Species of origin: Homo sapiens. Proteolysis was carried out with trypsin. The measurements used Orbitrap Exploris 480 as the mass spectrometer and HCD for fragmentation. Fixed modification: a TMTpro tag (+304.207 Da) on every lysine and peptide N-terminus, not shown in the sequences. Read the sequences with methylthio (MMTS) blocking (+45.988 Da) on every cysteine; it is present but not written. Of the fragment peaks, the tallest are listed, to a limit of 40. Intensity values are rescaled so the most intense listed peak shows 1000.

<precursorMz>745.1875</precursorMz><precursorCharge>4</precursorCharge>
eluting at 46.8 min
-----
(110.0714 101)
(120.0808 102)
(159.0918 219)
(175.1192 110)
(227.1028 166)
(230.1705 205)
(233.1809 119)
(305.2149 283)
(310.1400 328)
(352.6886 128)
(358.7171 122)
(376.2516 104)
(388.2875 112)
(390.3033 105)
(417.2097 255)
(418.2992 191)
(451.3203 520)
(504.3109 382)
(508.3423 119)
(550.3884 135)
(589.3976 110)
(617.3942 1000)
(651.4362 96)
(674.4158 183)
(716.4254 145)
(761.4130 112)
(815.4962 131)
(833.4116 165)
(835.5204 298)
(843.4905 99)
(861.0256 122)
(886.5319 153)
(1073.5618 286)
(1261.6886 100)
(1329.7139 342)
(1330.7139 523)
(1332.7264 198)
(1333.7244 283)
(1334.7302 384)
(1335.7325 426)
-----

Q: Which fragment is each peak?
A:
- y1+ +K, 451.3203
- y2+ +V, 550.3884
- y3+ +T, 651.4362
- y5+ +PS, 835.5204
- y11++, 861.0256
- b1+ +A, 376.2516
- b2+ +Q, 504.3109
- b3+ +L, 617.3942
- b5+ +PE, 843.4905
- a3+, 589.3976
- a5+, 815.4962
- internal PAKD, 716.4254
- internal PAKDVA, 886.5319
- cleaved tag, 305.2149

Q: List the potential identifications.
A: AQLPETEIAPAKDVAPSTVK
Conf.: very high, 99%
Also possible: none

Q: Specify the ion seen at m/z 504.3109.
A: m/z 504.3109 is assigned as b2+, that is, the first 2 residues (AQ), charge 1+.

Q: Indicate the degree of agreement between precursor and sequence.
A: That is an error of -3.6 ppm, since the calculated m/z is 745.1902.